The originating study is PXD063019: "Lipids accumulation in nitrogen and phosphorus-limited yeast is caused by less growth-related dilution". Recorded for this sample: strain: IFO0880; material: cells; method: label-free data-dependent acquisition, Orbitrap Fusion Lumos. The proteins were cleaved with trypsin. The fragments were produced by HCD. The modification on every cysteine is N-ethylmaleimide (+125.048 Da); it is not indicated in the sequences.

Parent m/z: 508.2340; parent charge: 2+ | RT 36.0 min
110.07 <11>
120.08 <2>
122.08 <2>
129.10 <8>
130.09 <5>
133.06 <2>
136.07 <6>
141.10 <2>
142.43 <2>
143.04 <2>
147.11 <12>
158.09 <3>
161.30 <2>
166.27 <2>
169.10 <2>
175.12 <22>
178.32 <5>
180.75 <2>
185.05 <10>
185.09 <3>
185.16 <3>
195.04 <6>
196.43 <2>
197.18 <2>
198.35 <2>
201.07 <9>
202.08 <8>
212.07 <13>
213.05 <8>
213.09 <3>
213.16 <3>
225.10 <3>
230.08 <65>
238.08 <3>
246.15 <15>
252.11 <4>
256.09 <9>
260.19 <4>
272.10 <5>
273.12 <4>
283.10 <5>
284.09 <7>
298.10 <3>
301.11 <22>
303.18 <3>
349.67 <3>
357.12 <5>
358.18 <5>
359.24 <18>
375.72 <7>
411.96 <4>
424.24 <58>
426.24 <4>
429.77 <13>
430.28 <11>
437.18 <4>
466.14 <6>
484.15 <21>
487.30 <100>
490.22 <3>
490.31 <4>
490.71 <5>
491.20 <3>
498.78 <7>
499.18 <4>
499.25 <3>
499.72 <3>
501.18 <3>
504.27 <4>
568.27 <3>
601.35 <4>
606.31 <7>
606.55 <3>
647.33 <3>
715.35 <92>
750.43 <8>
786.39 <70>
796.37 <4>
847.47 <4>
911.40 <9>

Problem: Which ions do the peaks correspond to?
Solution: y1-NH3 at 158.09; y1 at 175.12; a2 at 202.08; b2-H2O at 212.07; b2-NH3 at 213.05; b2 at 230.08; y2 at 246.15; a3 at 273.12; b3-H2O at 283.10; b3-NH3 at 284.09; b3 at 301.11; y6-NH3(2+) at 349.67; internal-ACG at 357.12; y6(2+) at 358.18; y3 at 359.24; y4 at 430.28; y5 at 487.30; p-NH3(2+) at 499.72; y6 at 715.35; y7 at 786.39

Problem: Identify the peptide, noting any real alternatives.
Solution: DNACGAIAR
Probability correct: 99%